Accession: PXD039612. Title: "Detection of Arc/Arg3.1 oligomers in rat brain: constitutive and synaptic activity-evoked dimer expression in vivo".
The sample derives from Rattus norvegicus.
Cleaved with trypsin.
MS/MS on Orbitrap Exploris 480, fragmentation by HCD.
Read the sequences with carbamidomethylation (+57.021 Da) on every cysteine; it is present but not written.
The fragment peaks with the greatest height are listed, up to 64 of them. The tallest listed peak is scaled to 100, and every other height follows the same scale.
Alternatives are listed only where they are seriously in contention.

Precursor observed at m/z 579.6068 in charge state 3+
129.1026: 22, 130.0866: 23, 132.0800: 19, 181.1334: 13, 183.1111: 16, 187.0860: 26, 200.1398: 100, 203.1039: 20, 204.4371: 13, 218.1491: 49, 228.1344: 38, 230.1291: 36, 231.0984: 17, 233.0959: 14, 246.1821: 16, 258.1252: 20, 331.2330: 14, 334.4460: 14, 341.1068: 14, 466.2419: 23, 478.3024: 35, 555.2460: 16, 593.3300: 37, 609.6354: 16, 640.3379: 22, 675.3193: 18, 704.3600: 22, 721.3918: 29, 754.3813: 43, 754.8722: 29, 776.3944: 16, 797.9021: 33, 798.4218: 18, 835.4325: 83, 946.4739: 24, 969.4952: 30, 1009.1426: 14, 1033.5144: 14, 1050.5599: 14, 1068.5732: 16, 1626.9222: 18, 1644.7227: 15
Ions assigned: 200.1398 a2; 835.4325 y7; 218.1491 y2; 228.1344 b2; 593.3300 y5; 478.3024 y4; 721.3918 y6; 130.0866 y1-NH3; 704.3600 y6-NH3; 129.1026 y1-H2O; 203.1039 int(TE-CO); 231.0984 int(TE); 555.2460 b5-H2O; 331.2330 y3
Best hit: NLTEDNSQNQDFIAK [0.99]
Modifications: none
Elemental formula: C72H113N21O29
Monoisotopic mass: 1735.8013 Da
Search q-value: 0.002
Source protein: Ataxin-10 (Atxn10, Q9ER24)
Protein's organism: Rattus norvegicus
Neutral mass: 1735.799 Da
Order taken from the database: N1-L2, T3-Q8, A14-K15